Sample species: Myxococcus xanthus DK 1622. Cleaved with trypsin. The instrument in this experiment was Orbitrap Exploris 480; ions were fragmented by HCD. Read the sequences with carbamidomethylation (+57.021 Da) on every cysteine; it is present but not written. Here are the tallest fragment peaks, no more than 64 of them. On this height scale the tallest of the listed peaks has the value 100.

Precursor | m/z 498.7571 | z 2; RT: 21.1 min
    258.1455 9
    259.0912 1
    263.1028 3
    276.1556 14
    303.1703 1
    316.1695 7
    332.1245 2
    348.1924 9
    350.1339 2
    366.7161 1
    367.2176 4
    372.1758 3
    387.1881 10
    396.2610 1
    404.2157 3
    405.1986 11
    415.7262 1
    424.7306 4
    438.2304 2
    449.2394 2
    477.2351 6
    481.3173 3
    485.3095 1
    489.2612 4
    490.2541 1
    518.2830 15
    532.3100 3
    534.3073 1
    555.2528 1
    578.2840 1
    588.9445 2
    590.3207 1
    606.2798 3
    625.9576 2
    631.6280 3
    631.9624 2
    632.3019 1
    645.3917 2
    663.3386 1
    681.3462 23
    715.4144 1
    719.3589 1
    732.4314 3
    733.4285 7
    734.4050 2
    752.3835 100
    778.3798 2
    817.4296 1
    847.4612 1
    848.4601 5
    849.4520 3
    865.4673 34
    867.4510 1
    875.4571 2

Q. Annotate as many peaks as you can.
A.
- y2 +EK, 276.1556
- y3 +E, 405.1986
- y4 +L, 518.2830
- y5 +Y, 681.3462
- y6 +A, 752.3835
- y7 +L, 865.4673
- b3 +MLA, 316.1695
- y2-H2O, 258.1455
- y3-H2O, 387.1881
- y5-H2O, 663.3386
- y7-H2O, 847.4612
- int. EE, 259.0912
- int. LAY, 348.1924
- int. LEE, 372.1758
- int. AYLE, 477.2351

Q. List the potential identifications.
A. MLAYLEEK [99%]

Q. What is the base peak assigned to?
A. m/z 752.3835 is y6: the last 6 residues (AYLEEK), charge 1+.

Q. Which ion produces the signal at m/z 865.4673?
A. That's y7 at m/z 865.4673, in other words the last 7 residues (LAYLEEK), charge 1+.